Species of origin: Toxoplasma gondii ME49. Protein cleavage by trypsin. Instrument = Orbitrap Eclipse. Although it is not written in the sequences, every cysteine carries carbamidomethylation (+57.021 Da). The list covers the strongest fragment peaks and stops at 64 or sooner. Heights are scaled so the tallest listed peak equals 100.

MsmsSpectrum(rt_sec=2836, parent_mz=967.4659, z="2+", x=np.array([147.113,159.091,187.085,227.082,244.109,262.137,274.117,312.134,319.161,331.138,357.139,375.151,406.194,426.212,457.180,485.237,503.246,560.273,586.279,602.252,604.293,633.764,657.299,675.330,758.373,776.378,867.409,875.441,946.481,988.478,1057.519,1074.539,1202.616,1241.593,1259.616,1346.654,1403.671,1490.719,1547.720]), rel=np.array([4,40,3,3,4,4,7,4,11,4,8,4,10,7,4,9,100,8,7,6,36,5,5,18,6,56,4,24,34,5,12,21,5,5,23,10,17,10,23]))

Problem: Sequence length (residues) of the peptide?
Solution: Peptide length = 20 residues.

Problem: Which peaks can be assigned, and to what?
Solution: 147.113: y1, 159.091: immonium W, 244.109: internal WG, 262.137: y2, 274.117: internal SW, 319.161: y3, 331.138: internal SWG, 357.139: internal PSGD, 406.194: y4, 426.212: b4-H2O, 485.237: y5-H2O, 503.246: y5, 586.279: y6-H2O, 604.293: y6, 657.299: b7-H2O, 675.330: y7, 758.373: y8-H2O, 776.378: y8, 867.409: y18++, 875.441: y9, 946.481: y10, 1057.519: y11-NH3, 1074.539: y11, 1202.616: y12, 1241.593: b13-H2O, 1259.616: b13, 1346.654: y14, 1403.671: y15, 1490.719: y16, 1547.720: y17

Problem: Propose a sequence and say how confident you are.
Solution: ISWGSGSGQQAVTATPSGDK
Confidence in the match: 0.99
Other contenders: none

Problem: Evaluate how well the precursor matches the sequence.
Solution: That is an error of -0.3 ppm, since the calculated m/z is 967.4661.

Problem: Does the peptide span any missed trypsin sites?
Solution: It has none.

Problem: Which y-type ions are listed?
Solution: y1, y2, y3, y4, y5, y6, y7, y8, y9, y10, y11, y12, y14, y15, y16, y17 and y18.

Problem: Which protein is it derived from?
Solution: MIR domain-containing protein (TGME49_228630, S8GFY7), residues 108 to 127.